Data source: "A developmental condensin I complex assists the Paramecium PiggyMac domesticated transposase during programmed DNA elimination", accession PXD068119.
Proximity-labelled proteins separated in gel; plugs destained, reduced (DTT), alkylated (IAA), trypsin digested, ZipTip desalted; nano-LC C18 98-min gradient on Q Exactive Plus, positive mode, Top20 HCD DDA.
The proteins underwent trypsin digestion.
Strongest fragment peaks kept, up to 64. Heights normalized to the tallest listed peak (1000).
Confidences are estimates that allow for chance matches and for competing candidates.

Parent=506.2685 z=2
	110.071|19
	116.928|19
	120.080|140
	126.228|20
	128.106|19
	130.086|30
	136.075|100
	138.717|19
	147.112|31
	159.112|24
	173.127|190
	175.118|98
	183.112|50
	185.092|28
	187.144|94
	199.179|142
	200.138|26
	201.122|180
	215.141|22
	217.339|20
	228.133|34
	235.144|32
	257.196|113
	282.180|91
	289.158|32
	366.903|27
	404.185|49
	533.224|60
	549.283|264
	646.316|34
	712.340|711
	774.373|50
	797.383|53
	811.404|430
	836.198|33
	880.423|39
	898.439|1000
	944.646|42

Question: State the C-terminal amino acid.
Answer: R, arginine.

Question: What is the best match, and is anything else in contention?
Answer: ISVYC[Carbamidomethyl]TIR (near certain)

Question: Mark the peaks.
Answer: 898.439 = y7; 712.340 = y5; 811.404 = y6; 549.283 = y4; 173.127 = a2; 201.122 = b2; 136.075 = immonium Y; 175.118 = y1; 282.180 = b3-H2O; 183.112 = b2-H2O; 880.423 = y7-H2O

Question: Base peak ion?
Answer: The peak at m/z 898.439 belongs to y7, i.e. the last 7 residues (SVYCTIR), charge 1+.

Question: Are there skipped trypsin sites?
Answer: The peptide contains none.

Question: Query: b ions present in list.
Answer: b2.

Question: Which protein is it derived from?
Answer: 60S ribosomal protein L11 (GSPATT00035274001, A0C5S8), residues 95 to 102.